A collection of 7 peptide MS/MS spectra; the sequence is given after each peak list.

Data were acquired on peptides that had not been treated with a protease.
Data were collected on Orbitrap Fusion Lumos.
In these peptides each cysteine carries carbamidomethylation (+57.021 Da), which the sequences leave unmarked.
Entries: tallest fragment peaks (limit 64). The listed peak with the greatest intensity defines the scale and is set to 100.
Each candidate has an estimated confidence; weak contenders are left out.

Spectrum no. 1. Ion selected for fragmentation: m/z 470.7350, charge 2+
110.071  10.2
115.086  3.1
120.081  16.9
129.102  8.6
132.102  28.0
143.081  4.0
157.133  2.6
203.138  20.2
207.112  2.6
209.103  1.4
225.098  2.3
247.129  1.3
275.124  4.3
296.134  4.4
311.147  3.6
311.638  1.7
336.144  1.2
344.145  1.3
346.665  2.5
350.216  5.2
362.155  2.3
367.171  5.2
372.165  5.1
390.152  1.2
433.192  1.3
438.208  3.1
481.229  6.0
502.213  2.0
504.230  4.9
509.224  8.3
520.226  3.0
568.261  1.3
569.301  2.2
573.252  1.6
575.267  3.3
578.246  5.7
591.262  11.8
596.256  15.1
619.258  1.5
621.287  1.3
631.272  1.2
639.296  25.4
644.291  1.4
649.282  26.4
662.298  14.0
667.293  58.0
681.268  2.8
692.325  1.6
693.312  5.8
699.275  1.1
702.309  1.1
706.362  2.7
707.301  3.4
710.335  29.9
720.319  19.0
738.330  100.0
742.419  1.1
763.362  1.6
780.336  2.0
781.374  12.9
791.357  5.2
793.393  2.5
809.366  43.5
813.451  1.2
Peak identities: 110.071 [imm(H)], 115.086 [internal-AA-CO], 120.081 [imm(F)], 132.102 [y1], 143.081 [internal-AA], 203.138 [y2], 207.112 [a2], 225.098 [internal-SH], 247.129 [internal-HH-CO], 275.124 [internal-HH], 296.134 [internal-HSA], 344.145 [internal-SHH-H2O], 362.155 [internal-SHH], 367.171 [internal-HSAA], 372.165 [b3], 433.192 [internal-HHSA], 481.229 [a4], 509.224 [b4], 568.261 [a5], 569.301 [y6], 578.246 [b5-H2O], 596.256 [b5], 639.296 [a6], 649.282 [b6-H2O], 667.293 [b6], 706.362 [y7], 710.335 [a7], 720.319 [b7-H2O], 738.330 [b7], 781.374 [a8], 791.357 [b8-H2O], 793.393 [y8], 809.366 [b8]
Likeliest peptide: FSHHSAAAL
Reliability: secure
Modified residues: none
Formula: C42H61N13O12
Error: -0.9 ppm
Protein match: Hematopoietically-expressed homeobox protein HHEX (HHEX, Q03014)

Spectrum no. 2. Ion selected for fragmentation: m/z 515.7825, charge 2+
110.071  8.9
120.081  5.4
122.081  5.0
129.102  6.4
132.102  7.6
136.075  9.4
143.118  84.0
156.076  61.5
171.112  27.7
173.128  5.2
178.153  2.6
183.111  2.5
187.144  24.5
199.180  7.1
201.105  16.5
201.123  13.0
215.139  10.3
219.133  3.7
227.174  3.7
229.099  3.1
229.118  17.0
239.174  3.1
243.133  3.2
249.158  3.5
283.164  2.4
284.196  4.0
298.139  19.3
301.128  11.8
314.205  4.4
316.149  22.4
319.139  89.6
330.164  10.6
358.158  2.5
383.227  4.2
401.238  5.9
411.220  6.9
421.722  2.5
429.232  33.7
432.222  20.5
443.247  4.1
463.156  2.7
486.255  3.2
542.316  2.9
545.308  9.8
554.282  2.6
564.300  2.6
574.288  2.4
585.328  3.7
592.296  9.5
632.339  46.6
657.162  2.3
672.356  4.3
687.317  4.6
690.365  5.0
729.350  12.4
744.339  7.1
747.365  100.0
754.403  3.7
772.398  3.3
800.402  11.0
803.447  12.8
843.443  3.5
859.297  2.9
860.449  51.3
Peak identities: 110.071 [imm(H)], 136.075 [imm(Y)], 143.118 [a2], 156.076 [y1], 171.112 [b2], 173.128 [internal-SL-CO], 183.111 [internal-SL-H2O], 199.180 [internal-LI-CO], 201.123 [internal-SL], 227.174 [internal-LI], 229.118 [internal-ID], 284.196 [b3], 298.139 [internal-IDS-H2O], 301.128 [y2-H2O], 314.205 [internal-SLI], 316.149 [internal-IDS], 319.139 [y2], 421.722 [y7-H2O^2+], 429.232 [internal-LIDS], 432.222 [y3], 486.255 [b5], 545.308 [y4], 632.339 [y5], 729.350 [y6-H2O], 747.365 [y6], 860.449 [y7]
Likeliest peptide: GLIDSLIYH
Reliability: secure
Modified residues: none
Formula: C48H75N11O14
Error: +0.9 ppm
Protein match: Endoplasmic reticulum-Golgi intermediate compartment protein 3 (ERGIC3, Q9Y282)

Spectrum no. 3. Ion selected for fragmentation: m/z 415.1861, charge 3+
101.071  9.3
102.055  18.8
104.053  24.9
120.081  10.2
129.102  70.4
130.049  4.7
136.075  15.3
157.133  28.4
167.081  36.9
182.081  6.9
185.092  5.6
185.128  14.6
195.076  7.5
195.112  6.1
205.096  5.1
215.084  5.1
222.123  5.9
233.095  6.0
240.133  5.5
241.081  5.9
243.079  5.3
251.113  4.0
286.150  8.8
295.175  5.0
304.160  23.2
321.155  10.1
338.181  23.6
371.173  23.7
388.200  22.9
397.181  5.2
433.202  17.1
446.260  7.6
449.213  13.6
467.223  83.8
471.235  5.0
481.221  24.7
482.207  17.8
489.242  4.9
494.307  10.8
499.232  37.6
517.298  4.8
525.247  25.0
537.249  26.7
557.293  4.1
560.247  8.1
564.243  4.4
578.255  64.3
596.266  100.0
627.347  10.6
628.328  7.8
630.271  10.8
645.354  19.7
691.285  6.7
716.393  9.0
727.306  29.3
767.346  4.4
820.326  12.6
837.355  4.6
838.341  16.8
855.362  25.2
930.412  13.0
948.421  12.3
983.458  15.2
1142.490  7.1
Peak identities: 101.071 [imm(Q)], 102.055 [a1], 104.053 [imm(M)], 136.075 [imm(Y)], 182.081 [y1], 233.095 [a2], 243.079 [b2-H2O], 286.150 [internal-ER], 321.155 [y2-NH3], 338.181 [y2], 371.173 [b3-H2O], 388.200 [internal-MKQ], 449.213 [y3-H2O], 467.223 [y3], 499.232 [b4-H2O], 578.255 [y4-H2O], 596.266 [y4], 630.271 [b5-H2O], 727.306 [y5], 837.355 [y6-H2O], 838.341 [y6-NH3], 855.362 [y6], 983.458 [y7]
Likeliest peptide: EMKQMEERY
Reliability: secure
Modified residues: none
Formula: C51H82N14O18S2
Error: -0.7 ppm
Protein match: Protein Hook homolog 3 (HOOK3, Q86VS8)

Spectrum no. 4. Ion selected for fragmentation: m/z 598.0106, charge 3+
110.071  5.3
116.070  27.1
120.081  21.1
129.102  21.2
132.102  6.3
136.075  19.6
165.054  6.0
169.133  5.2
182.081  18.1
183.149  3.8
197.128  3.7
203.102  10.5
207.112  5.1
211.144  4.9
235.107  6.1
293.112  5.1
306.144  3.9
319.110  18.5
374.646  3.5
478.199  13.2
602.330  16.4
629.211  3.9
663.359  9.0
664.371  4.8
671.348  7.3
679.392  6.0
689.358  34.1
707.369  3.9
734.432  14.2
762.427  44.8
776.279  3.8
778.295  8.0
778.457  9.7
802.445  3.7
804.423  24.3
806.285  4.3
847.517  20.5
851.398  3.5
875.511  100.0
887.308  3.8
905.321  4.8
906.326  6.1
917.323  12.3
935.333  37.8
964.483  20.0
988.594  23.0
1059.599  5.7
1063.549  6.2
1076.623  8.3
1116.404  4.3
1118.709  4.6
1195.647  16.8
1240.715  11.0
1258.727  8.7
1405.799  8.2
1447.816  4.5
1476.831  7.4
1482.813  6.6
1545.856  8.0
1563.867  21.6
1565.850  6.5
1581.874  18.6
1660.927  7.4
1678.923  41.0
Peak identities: 116.070 [y1], 120.081 [imm(F)], 136.075 [imm(Y)], 169.133 [internal-PV-CO], 183.149 [a2], 197.128 [internal-PV], 203.102 [y2], 211.144 [b2], 306.144 [internal-FAS], 602.330 [y6-H2O], 663.359 [internal-PVYRF], 689.358 [y7-H2O], 707.369 [y7], 762.427 [internal-PVYRFV], 804.423 [y8], 847.517 [a7], 875.511 [b7], 988.594 [b8], 1482.813 [y13], 1563.867 [y14-H2O], 1581.874 [y14], 1660.927 [y15-H2O], 1678.923 [y15]
Likeliest peptide: IPVYRFVLPSKAFASP
Reliability: secure
Modified residues: none
Formula: C88H134N20O20
Error: +0.9 ppm
Protein match: Platelet glycoprotein 4 (CD36, P16671)

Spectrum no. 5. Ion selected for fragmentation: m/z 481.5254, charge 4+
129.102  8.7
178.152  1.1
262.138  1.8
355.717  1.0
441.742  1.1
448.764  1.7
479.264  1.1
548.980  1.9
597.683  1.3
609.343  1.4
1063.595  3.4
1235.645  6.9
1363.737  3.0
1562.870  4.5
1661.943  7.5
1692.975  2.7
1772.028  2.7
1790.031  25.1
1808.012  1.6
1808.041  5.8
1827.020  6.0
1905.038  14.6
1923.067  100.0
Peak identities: 262.138 [y2], 1562.870 [b12], 1661.943 [b13], 1772.028 [b14-H2O], 1790.031 [b14], 1923.067 [parent]
Likeliest peptide: KRKFKETLRPYDVKD
Reliability: probable
Modified residues: none
Formula: C87H143N25O24
Error: -0.7 ppm

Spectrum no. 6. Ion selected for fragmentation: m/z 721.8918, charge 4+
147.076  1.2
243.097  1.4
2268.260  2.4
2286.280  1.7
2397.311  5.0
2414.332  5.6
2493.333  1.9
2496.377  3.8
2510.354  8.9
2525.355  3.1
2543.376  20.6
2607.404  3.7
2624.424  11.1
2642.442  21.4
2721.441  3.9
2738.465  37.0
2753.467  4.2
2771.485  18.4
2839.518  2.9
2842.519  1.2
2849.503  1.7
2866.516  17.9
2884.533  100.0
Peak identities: 147.076 [y1], 243.097 [b2], 2268.260 [y18-H2O], 2286.280 [y18], 2397.311 [y19-NH3], 2414.332 [y19], 2493.333 [b20-NH3], 2510.354 [b20], 2525.355 [y20-H2O], 2543.376 [y20], 2624.424 [y21-H2O], 2642.442 [y21], 2721.441 [b22-NH3], 2738.465 [b22], 2753.467 [y22-H2O], 2771.485 [y22], 2884.533 [parent]
Likeliest peptide: (+42.01)-AEVEQKKKRTFRKFTYRGVDLDQ
Reliability: probable
Modified residues: acetylation on the N-terminus
Formula: C128H206N38O38
Error: +0.9 ppm
Protein match: Small ribosomal subunit protein uS19 (RPS15, P62841)

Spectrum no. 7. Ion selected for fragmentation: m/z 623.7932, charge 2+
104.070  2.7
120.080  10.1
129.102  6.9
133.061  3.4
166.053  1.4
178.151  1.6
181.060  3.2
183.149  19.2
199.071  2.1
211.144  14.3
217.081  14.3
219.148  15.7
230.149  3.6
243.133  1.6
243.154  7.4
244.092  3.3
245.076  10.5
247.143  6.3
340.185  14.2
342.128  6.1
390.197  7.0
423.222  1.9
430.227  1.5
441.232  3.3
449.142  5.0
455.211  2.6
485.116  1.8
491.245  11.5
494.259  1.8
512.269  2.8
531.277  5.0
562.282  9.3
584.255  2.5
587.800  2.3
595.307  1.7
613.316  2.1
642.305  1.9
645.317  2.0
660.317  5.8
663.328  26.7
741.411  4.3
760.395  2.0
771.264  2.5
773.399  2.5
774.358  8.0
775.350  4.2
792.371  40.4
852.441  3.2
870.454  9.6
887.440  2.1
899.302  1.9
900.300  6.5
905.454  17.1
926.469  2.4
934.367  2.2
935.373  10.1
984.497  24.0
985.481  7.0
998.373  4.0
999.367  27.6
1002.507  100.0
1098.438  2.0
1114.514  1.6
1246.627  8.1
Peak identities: 133.061 [y1], 183.149 [internal-PL-CO], 211.144 [internal-PL], 217.081 [a2], 230.149 [internal-TK], 243.133 [internal-LE], 244.092 [y2-H2O], 245.076 [b2], 340.185 [internal-EPL], 342.128 [b3], 390.197 [y3], 430.227 [internal-ATKE], 441.232 [internal-PLET], 455.211 [b4], 491.245 [y4], 512.269 [internal-PLETA], 562.282 [y5], 584.255 [b5], 613.316 [internal-PLETAT], 645.317 [y6-H2O], 663.328 [y6], 774.358 [y7-H2O], 775.350 [y7-NH3], 792.371 [y7], 887.440 [y8-H2O], 905.454 [y8], 984.497 [y9-H2O], 985.481 [b9], 1002.507 [y9], 1114.514 [b10]
Likeliest peptide: DEPLETATKEN
Reliability: secure
Modified residues: none
Formula: C51H83N13O23
Error: -0.5 ppm
Protein match: Erlin-2 (ERLIN2, O94905)